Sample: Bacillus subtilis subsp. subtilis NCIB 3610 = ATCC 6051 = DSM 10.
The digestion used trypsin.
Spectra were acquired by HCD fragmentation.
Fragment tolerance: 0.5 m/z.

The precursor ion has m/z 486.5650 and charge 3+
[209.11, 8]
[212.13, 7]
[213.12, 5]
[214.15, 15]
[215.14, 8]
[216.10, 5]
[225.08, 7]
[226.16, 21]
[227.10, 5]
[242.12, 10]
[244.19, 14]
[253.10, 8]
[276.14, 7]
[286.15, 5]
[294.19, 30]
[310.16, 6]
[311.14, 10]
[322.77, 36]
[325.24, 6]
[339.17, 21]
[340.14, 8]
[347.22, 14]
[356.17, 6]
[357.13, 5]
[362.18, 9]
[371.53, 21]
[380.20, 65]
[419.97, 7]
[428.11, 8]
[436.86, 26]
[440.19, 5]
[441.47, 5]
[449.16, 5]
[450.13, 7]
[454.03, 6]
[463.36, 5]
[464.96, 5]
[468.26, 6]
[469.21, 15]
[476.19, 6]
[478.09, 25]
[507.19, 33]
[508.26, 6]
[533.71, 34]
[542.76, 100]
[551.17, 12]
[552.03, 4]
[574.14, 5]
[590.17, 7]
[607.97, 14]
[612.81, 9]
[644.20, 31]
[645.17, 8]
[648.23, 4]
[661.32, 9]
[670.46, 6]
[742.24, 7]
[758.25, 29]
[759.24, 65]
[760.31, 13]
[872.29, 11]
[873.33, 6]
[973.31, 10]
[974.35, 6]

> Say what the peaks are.
276.14 [y2 +TR] | 347.22 [y3 +A] | 507.19 [y4 +C(+57.02)] | 644.20 [y5 +H] | 322.77 [y5++] | 759.24 [y6 +D] | 380.20 [y6++] | 872.29 [y7 +I] | 436.86 [y7++] | 973.31 [y8 +T] | 551.17 [y9++ +Q] | 607.97 [y10++ +L] | 476.19 [b8++] | 742.24 [y6-NH3] | 339.17 [b3-H2O] | 428.11 [y7-NH3++ or y7-H2O++] | 508.26 [y4 isotope] | 645.17 [y5 isotope] | 760.31 [y6 isotope] | 873.33 [y7 isotope] | 974.35 [y8 isotope]

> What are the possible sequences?
ENLQTIDHC(+57.02)ATR
Confidence: secure

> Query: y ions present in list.
y2, y3, y4, y5, y6, y7, y8, y9 and y10.

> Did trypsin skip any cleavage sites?
Zero missed sites.